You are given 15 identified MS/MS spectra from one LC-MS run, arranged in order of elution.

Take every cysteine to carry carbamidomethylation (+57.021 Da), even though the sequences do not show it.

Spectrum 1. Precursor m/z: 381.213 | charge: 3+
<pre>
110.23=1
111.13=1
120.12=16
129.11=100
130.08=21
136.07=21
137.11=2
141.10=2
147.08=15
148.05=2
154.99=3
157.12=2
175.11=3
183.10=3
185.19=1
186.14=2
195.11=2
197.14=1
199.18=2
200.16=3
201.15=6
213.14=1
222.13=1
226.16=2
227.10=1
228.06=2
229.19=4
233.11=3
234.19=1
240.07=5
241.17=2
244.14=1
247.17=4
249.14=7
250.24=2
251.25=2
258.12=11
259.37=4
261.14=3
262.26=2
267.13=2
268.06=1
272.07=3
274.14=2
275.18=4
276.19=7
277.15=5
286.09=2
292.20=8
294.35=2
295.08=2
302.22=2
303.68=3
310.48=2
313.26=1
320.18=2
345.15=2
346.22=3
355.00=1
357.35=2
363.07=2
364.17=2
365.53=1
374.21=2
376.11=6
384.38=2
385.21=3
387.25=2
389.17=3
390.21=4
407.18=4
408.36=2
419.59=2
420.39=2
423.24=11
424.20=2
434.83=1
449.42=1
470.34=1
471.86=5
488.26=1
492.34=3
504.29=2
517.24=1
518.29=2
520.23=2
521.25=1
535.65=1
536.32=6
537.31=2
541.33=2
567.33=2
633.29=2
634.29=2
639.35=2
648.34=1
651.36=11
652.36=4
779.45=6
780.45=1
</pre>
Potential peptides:
#1 AKYKDLFEK - very strong, 99%
Peaks accounted for: F immonium 120.12; y1-H2O 129.11; Y immonium 136.07; y1 147.08; b2-NH3 183.10; b2 200.16; y2-H2O 258.12; y2 276.19; b5++ 303.68; b3-NH3 346.22; y6++ 390.21; y3 423.24; y3 13C 424.20; y7++ 471.86; y4 536.32; y4 13C 537.31; y5 651.36; y5 13C 652.36; y6 779.45; y6 13C 780.45

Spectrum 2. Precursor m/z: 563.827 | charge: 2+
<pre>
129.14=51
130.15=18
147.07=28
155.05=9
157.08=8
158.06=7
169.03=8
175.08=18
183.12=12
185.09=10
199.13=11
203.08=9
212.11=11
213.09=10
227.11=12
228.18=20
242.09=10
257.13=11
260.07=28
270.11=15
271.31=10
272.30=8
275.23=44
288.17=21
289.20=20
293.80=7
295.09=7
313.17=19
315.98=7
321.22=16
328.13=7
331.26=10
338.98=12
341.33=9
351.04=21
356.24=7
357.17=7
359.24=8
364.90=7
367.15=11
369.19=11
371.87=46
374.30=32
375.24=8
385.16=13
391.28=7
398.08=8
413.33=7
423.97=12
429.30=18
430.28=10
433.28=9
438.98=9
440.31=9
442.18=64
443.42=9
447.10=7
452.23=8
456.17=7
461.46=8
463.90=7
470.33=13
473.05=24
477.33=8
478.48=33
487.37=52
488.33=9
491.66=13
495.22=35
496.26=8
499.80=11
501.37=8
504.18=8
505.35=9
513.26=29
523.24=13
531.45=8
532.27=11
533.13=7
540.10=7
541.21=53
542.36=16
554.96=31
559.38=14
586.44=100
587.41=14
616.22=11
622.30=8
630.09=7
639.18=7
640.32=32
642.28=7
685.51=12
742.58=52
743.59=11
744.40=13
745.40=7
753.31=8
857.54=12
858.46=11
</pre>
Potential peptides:
#1 (-17.03)-QASDGVVIVKK - very strong, 99%
Peaks accounted for: y1-H2O 129.14; y1 147.07; a2 155.05; b2 183.12; a3 242.09; b3 270.11; y2 275.23; y5++ 293.80; y3-H2O 356.24; b4-H2O 367.15; y7++ 371.87; y3 374.30; y3 13C 375.24; b4 385.16; y8++ 429.30; b5 442.18; y4-NH3 470.33; y4 487.37; y4 13C 488.33; b6-H2O 523.24; b6 541.21; b6 13C 542.36; precursor-H2O++ 554.96; y5 586.44; y5 13C 587.41; b7-H2O 622.30; b7 640.32; y6 685.51; y7 742.58; y7 13C 743.59; b8 753.31; y8 857.54

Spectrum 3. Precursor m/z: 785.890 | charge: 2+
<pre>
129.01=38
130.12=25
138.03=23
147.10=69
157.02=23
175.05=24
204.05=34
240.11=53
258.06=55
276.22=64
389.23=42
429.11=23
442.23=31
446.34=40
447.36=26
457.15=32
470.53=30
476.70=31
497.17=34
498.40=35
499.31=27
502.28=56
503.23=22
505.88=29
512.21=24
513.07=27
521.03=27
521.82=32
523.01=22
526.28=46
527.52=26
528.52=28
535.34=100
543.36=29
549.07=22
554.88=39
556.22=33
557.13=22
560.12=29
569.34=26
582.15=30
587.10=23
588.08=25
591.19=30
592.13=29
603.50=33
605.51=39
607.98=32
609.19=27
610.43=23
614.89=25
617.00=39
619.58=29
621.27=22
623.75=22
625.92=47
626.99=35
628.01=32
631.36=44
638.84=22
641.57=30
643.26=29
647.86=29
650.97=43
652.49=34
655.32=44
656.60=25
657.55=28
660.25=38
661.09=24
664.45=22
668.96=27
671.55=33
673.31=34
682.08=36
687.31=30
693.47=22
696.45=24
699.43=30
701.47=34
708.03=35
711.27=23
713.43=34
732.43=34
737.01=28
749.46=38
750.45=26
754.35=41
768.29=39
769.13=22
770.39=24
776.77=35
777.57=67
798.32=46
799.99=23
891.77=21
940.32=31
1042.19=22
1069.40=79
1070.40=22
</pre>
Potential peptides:
#1 RGGPEEQGEELIEK - very strong, 99%
Peaks accounted for: a1 or y1-H2O 129.01; y1 147.10; y2 276.22; y3 389.23; b5 497.17; y4 502.28; y4 13C 503.23; y5 631.36; y11++ 650.97; y13++ 708.03; b7 754.35; precursor-H2O++ 776.77; b9 940.32; b10 1069.40; b10 13C 1070.40

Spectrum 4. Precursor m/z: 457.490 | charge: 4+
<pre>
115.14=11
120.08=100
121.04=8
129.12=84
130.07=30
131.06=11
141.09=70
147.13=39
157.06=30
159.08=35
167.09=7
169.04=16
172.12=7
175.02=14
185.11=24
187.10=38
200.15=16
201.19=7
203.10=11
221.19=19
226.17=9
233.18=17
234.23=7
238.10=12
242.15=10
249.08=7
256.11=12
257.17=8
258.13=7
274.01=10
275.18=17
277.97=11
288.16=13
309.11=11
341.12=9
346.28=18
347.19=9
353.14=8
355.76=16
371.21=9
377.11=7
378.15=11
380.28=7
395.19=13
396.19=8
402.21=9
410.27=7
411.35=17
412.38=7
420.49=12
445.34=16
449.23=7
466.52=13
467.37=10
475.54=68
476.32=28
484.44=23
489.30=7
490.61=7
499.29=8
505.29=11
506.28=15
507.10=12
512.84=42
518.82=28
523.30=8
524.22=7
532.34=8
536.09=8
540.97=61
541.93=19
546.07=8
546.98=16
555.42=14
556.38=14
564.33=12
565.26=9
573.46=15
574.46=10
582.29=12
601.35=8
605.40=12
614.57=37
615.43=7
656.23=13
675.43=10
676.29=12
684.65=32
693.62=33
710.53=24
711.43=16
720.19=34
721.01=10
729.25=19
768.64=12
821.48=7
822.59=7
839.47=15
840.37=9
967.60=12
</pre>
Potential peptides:
#1 ADSPAGTFLQEHQVAKK - very strong, 99%
Peaks accounted for: F immonium 120.08; y1-H2O 129.12; y1 147.13; a2 159.08; b2-H2O 169.04; b2 187.10; b3-H2O 256.11; y2 275.18; y3 346.28; b4-H2O 353.14; b4 371.21; y4 445.34; y8++ 484.44; b6 499.29; y9++ 540.97; y5-H2O 555.42; y5 573.46; b7-H2O 582.29; y10++ 614.57; y12++ 693.62; y6 710.53; y7 839.47; y7 13C 840.37; y8 967.60

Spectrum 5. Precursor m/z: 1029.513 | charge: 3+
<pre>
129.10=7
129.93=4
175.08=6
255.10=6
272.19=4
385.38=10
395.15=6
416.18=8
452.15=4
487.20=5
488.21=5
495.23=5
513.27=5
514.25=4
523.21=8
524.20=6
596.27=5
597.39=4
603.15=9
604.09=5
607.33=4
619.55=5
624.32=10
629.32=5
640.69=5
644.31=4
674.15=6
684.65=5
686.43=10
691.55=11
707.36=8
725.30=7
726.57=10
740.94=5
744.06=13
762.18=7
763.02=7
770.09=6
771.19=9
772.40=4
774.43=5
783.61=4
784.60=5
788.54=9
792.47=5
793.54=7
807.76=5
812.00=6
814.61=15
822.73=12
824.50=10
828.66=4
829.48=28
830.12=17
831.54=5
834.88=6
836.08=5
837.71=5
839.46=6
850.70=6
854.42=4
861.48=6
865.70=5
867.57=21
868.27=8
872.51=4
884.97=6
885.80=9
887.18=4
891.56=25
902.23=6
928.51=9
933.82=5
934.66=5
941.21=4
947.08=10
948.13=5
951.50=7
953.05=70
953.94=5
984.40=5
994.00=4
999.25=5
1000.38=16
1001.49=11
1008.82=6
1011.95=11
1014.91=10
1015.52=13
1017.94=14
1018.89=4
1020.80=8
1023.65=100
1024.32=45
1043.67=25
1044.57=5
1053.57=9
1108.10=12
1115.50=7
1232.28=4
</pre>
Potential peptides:
#1 TEGQAHTFEGKQDFETARPLELSEIPR - very strong, 99%
Peaks accounted for: y1 175.08; y2 272.19; y3 385.38; b4 416.18; b5 487.20; b16+++ 603.15; b6-NH3 607.33; b6 624.32; y12++ 691.55; b7-H2O 707.36; b7 725.30; y14++ or b22+++ 829.48; b8-H2O 854.42; y22+++ 867.57; b8 872.51; y15++ 887.18; y23+++ 891.56; y25+++ 953.05; y17++ 1015.52; b18++ 1017.94; precursor-H2O+++ 1023.65; y18++ 1043.67; y9 1053.57; y19++ 1108.10; y21++ 1232.28

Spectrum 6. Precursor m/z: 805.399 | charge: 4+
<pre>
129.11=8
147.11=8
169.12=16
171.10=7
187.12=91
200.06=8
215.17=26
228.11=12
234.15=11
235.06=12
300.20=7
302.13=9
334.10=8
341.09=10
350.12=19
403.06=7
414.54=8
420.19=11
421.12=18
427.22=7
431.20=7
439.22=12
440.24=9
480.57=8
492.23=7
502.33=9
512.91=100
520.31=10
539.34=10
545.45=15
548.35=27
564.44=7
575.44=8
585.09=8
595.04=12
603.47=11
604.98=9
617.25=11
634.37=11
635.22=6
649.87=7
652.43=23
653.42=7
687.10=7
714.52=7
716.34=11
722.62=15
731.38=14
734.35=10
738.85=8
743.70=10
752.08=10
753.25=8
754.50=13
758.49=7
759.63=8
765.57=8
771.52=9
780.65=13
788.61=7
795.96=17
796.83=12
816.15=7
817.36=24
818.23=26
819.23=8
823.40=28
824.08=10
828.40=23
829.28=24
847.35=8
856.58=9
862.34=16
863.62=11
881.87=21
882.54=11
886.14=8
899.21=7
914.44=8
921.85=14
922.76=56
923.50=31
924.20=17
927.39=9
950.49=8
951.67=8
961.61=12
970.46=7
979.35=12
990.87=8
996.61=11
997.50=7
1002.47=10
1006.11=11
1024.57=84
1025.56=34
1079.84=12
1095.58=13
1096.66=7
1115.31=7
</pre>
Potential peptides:
#1 TLSM(+15.99)DAVQQANSGHPGTPMALAPVGHTIWSK - very strong, 99%
Peaks accounted for: y1-H2O 129.11; y1 147.11; a2 187.12; b2 215.17; y2 234.15; b3 302.13; y3 420.19; b4-H2O 431.20; y9++ 512.91; y11++ 604.98; b6-H2O or y5-NH3 617.25; y5 634.37; b7-H2O 716.34; b7 734.35; y14++ or y6-NH3 754.50; y6 771.52; y7 828.40; b8 862.34; y17++ 881.87; y8 927.39; y18++ 950.49; y19++ 979.35; b20++ 1006.11; y9 1024.57; y9 13C 1025.56; y21++ 1079.84; y10 1095.58; y10 13C 1096.66; y22++ 1115.31

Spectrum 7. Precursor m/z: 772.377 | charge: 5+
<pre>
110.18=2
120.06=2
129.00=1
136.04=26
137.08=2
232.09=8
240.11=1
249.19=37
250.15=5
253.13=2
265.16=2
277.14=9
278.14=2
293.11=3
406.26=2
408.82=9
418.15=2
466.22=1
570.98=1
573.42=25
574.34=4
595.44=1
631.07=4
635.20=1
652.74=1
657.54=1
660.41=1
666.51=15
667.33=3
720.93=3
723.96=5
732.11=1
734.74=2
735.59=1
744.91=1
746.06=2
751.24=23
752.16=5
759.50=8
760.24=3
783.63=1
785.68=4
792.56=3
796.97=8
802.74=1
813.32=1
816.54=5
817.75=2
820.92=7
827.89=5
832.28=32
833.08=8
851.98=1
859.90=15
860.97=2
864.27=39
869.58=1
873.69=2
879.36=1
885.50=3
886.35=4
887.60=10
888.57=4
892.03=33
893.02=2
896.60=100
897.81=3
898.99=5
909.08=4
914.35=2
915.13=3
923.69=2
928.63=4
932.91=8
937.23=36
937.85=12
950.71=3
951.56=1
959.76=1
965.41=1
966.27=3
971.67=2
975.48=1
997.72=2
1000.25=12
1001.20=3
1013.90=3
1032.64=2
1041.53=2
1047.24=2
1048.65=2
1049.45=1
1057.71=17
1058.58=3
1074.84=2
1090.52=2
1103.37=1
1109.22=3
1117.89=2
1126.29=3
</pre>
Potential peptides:
#1 LYEQGETIRIPVAHHDGNYFADADTLDRLEGEGR - very strong, 99%
Peaks accounted for: F immonium 120.06; Y immonium 136.04; y2 232.09; a2 249.19; b2 277.14; y7++ 408.82; y4 418.15; y10++ or b5-H2O 573.42; y12++ 666.51; y20+++ 751.24; y7 816.54; y18++ 1000.25; y19++ 1057.71; b9 1090.52

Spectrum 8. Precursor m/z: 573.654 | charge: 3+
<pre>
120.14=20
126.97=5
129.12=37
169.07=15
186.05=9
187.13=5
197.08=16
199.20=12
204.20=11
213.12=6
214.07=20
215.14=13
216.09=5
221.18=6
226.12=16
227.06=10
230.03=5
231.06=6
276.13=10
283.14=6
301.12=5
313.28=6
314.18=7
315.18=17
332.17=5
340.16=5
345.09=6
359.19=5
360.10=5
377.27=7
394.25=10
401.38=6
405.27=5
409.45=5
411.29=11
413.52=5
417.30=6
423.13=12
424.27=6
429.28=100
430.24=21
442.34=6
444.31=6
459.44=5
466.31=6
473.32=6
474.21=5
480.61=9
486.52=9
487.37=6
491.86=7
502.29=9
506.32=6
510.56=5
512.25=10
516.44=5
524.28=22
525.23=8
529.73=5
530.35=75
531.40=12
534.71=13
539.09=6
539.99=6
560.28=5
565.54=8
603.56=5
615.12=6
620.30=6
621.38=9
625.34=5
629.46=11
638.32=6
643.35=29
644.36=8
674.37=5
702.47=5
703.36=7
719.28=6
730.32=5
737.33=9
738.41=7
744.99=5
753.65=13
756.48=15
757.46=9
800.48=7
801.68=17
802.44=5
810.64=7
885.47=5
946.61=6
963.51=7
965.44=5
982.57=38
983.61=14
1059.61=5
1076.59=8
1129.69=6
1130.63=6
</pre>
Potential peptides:
#1 VNTFKFPELITPQGK - very strong, 99%
Peaks accounted for: F immonium 120.14; y1-H2O 129.12; a2 or y2-H2O 186.05; b2-NH3 197.08; y2 204.20; b2 214.07; y3-H2O 314.18; b3 315.18; y3 332.17; y4-H2O 411.29; y4 429.28; y4 13C 430.24; y9++ 491.86; y5-H2O 512.25; y5 530.35; y5 13C 531.40; y6-H2O 625.34; y11++ 629.46; y6 643.35; y6 13C 644.36; b6 737.33; y13++ 753.65; y7 756.48; y7 13C 757.46; y14-H2O++ 801.68; y14++ 810.64; y8 885.47; b8 963.51; y9 982.57; y9 13C 983.61; b9 1076.59; y10 1129.69; y10 13C 1130.63

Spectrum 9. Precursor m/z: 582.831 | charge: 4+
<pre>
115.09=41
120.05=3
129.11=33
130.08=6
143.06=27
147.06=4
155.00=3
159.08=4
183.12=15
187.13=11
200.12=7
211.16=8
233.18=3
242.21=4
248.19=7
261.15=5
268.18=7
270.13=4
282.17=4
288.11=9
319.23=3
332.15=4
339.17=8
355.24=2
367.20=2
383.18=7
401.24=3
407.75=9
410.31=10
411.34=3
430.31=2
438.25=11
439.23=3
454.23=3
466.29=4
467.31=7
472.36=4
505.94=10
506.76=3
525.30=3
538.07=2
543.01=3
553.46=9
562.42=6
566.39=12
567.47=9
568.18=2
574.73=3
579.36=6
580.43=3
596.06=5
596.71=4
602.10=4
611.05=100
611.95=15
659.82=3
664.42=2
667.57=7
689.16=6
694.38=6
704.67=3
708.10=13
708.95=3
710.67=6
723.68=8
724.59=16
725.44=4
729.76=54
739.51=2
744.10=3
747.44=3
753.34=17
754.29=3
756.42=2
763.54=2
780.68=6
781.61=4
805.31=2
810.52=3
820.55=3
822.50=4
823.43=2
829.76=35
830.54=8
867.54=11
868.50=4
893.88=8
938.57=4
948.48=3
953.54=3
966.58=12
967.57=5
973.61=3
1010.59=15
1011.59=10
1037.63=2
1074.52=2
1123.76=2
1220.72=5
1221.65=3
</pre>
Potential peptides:
#1 AAGETLKPLAGVPIGMKDLFATK - very strong, 99%
Peaks accounted for: a2 115.09; F immonium 120.05; y1-H2O 129.11; b2 143.06; y1 147.06; b3 200.12; y2 248.19; y3 319.23; y11+++ 407.75; b5 430.31; y4 466.29; b6-H2O 525.30; y16+++ or y10-H2O++ 553.46; y5 579.36; y5 13C 580.43; y11++ 611.05; y6 694.38; y14++ 724.59; y21+++ 729.76; y22+++ 753.34; y7 822.50; y7 13C 823.43; y16++ 829.76; y8 953.54; y9 1010.59; y9 13C 1011.59; y10 1123.76; y11 1220.72; y11 13C 1221.65

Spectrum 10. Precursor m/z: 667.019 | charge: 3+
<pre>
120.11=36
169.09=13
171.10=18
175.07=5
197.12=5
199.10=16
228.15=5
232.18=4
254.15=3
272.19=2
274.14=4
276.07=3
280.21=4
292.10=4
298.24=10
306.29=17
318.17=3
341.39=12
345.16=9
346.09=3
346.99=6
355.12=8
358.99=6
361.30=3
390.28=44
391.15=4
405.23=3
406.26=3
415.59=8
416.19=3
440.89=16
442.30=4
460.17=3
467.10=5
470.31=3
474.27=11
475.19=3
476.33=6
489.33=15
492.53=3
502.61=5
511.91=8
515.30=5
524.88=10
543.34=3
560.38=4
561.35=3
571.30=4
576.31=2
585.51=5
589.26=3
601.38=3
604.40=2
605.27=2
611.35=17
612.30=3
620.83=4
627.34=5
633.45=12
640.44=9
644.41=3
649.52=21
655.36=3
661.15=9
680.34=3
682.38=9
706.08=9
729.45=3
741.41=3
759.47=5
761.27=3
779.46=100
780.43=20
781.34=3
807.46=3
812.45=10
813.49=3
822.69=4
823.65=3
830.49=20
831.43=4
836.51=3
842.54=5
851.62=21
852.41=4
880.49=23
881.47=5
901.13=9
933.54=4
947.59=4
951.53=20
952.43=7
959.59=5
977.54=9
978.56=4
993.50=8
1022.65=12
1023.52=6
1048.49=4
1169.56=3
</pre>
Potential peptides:
#1 TPVGSFLGAFAATPAHELGR - very strong, 99%
Peaks accounted for: F immonium 120.11; a2 171.10; y1 175.07; b2 199.10; y2 232.18; b3-H2O 280.21; b3 298.24; y5++ 306.29; y3 345.16; y7++ 390.28; y8++ 440.89; b5 442.30; y4 474.27; y4 13C 475.19; b10++ 489.33; y10++ 511.91; b11++ 524.88; b6-H2O 571.30; y11++ 585.51; b6 589.26; y5 611.35; y5 13C 612.30; y12++ 620.83; y19+++ 633.45; y13-H2O++ 640.44; y13++ 649.52; precursor-H2O+++ 661.15; y6 682.38; y14++ 706.08; b8-H2O 741.41; b8 759.47; y7 779.46; y7 13C 780.43; b9-H2O 812.45; b9-H2O 13C 813.49; b9 830.49; b9 13C 831.43; y17++ 851.62; y8 880.49; y8 13C 881.47; y18++ 901.13; y9-H2O 933.54; y9 951.53; y9 13C 952.43; b10 977.54; b10 13C 978.56; y10 1022.65; y10 13C 1023.52; b11 1048.49; y11 1169.56

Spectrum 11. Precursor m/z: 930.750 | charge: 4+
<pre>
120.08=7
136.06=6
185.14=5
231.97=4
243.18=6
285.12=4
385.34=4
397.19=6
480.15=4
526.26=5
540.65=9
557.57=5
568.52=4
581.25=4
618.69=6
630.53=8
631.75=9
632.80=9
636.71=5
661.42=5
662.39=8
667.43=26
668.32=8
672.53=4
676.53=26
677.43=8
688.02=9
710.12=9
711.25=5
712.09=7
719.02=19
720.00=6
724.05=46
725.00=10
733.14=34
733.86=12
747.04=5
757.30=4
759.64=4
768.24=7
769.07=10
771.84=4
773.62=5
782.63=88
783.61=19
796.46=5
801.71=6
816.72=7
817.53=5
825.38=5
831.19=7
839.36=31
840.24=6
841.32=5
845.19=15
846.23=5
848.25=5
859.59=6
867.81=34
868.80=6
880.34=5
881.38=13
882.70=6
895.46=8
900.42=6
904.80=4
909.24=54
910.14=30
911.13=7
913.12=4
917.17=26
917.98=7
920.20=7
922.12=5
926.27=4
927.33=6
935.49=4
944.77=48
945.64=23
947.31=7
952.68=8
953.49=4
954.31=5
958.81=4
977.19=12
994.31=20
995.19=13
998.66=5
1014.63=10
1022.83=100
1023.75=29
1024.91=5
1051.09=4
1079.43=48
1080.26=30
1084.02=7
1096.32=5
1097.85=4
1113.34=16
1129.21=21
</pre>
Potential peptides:
#1 AALESAHRGWGQSIVIGVAGAGQEISTRPFQLVTGR - very strong, 99%
Peaks accounted for: F immonium 120.08; b4 385.34; b10++ 540.65; y11++ 631.75; b13++ 676.53; y12++ 688.02; b14++ 733.14; b15++ 782.63; b16++ 839.36; y15++ 845.19; b17++ 867.81; y26+++ 881.38; y17++ 909.24; b18++ 917.17; y18++ 944.77; b19++ 952.68; y19++ 994.31; y20++ 1022.83; y21++ or b10 1079.43

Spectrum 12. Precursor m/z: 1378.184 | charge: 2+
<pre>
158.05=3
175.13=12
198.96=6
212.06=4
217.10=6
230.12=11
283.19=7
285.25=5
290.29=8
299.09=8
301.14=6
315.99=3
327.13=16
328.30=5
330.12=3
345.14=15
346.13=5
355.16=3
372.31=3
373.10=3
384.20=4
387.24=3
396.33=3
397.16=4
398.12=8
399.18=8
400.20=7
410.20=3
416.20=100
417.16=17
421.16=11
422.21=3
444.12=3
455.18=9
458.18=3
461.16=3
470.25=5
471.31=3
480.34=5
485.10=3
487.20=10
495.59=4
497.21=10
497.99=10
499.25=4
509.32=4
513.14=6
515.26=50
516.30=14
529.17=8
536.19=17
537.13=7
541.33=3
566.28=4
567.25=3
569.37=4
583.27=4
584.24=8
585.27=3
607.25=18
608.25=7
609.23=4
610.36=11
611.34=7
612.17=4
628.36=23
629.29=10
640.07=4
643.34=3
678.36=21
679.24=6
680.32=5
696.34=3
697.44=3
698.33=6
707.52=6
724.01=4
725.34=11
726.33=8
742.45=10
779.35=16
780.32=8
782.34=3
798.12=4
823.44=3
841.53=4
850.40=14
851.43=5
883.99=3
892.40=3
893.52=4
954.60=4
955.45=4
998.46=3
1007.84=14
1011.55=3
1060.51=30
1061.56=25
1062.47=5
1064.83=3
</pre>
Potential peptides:
#1 DTQAVLNPATGQSLGELPLATAADMDR - very strong, 99%
Peaks accounted for: y1 175.13; b2 217.10; y2 290.29; b3-H2O 327.13; b3 345.14; b4-H2O 398.12; b4 416.20; b4 13C 417.16; y3 421.16; y3 13C 422.21; a5 487.20; b5-H2O 497.21; b5 515.26; b5 13C 516.30; y4 536.19; y4 13C 537.13; y5 607.25; y5 13C 608.25; b6-H2O 610.36; b6 628.36; b6 13C 629.29; y6 678.36; y6 13C 679.24; b7-NH3 725.34; b7 742.45; y7 779.35; y7 13C 780.32; y8 850.40; y8 13C 851.43; b9-H2O 892.40; b9-NH3 893.52; b10 1011.55; y10 1060.51; y10 13C 1061.56

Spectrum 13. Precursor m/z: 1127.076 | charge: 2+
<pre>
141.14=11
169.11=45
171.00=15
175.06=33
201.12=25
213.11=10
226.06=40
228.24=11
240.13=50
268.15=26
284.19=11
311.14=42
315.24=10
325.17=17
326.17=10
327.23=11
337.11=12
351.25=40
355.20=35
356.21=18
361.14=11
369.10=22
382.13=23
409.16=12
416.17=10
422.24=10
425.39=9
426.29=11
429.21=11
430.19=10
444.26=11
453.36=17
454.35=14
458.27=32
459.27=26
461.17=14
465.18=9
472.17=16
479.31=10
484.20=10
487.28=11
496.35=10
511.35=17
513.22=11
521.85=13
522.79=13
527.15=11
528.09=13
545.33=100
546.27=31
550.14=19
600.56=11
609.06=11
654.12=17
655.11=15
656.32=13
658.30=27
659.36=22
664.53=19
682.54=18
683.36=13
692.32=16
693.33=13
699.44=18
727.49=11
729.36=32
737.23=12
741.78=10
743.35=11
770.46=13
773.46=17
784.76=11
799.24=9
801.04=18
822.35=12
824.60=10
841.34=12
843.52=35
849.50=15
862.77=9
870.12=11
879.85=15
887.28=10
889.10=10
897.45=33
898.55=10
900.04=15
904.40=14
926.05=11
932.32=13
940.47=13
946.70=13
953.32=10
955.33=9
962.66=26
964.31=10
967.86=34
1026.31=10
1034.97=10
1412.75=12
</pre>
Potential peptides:
#1 SNEPQVWFVGEHLAATALQR - strong, 90%
Peaks accounted for: y1 175.06; y3 416.17; y4 487.28; b7 841.34; y8 843.52; y15++ 849.50; y13 1412.75

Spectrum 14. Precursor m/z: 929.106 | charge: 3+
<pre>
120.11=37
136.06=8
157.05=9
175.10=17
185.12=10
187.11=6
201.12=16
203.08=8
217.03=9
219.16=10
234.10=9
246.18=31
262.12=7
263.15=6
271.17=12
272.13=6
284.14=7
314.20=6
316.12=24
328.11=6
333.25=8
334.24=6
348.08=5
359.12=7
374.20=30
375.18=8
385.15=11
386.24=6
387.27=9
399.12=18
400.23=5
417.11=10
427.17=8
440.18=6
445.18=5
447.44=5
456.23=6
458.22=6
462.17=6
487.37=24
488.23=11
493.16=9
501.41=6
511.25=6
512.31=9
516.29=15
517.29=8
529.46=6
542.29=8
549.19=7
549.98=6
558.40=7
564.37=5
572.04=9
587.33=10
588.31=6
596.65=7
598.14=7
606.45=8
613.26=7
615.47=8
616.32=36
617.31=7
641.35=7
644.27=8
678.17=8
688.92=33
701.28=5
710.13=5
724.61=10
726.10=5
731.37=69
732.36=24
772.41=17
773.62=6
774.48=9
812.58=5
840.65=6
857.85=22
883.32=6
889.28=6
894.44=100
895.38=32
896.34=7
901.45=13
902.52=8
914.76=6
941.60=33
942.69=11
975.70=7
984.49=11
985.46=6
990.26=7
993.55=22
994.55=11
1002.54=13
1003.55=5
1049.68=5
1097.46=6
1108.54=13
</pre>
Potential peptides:
#1 LAMAEAGGAETINFAETDVYDELQAR - very strong, 99%
Peaks accounted for: F immonium 120.11; Y immonium 136.06; a2 or y1-H2O 157.05; y1 175.10; b2 185.12; y2 246.18; b3 316.12; y3 374.20; y3 13C 375.18; b4 387.27; y4 487.37; y4 13C 488.23; b5 516.29; b6 587.33; b13-H2O++ 606.45; b13++ 615.47; y5 616.32; y5 13C 617.31; b7 644.27; b14++ 688.92; b8 701.28; b15++ 724.61; y6 731.37; y6 13C 732.36; b9 772.41; y7 894.44; y7 13C 895.38; b10 901.45; b10 13C 902.52; b11-H2O 984.49; b11-H2O 13C 985.46; y8 993.55; y8 13C 994.55; b11 1002.54; b11 13C 1003.55; y9 1108.54

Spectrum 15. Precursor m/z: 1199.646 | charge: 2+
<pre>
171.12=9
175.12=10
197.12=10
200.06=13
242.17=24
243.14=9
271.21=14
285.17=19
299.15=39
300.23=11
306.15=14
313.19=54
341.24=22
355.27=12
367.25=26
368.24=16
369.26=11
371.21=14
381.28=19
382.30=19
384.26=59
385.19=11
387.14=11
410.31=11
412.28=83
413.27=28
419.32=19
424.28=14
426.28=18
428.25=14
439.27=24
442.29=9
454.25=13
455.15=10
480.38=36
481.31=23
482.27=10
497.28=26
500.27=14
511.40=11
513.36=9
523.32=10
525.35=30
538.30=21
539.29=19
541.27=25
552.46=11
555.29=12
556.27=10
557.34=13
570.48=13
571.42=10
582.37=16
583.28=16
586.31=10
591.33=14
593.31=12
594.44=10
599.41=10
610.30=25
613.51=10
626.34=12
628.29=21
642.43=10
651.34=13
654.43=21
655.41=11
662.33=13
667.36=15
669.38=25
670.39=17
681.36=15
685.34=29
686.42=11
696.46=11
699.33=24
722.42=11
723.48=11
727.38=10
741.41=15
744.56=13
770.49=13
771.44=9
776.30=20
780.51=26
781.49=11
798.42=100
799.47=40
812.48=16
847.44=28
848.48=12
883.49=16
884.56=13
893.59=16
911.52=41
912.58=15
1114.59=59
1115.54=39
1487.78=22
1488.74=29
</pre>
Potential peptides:
#1 LGAAVIESGIPYLPGIANAGDIMR - very strong, 99%
Peaks accounted for: b2 171.12; y1 175.12; b3 242.17; a4 285.17; y2 306.15; b4 313.19; a5 384.26; b5 412.28; b5 13C 413.27; y3 419.32; a6 497.28; b6 525.35; y5 591.33; a7 626.34; b7 654.43; b7 13C 655.41; y6 662.33; b8 741.41; y14++ 744.56; a9 770.49; y7 776.30; b9-H2O 780.51; b9-H2O 13C 781.49; b9 798.42; b9 13C 799.47; y8 847.44; y8 13C 848.48; a10 883.49; b10-H2O 893.59; b10 911.52; b10 13C 912.58; y11 1114.59; y11 13C 1115.54; y14 1487.78

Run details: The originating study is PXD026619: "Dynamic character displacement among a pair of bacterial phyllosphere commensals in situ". Species in the dataset: Rhizobium sp. Leaf68 and Sphingomonas sp. Leaf257. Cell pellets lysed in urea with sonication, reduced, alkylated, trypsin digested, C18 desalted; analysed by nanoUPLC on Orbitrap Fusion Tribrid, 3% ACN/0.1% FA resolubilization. Digestion protease: trypsin. The spectra come from Orbitrap Fusion, and fragmentation was by HCD. Expect fragment mass errors of up to 0.5 m/z.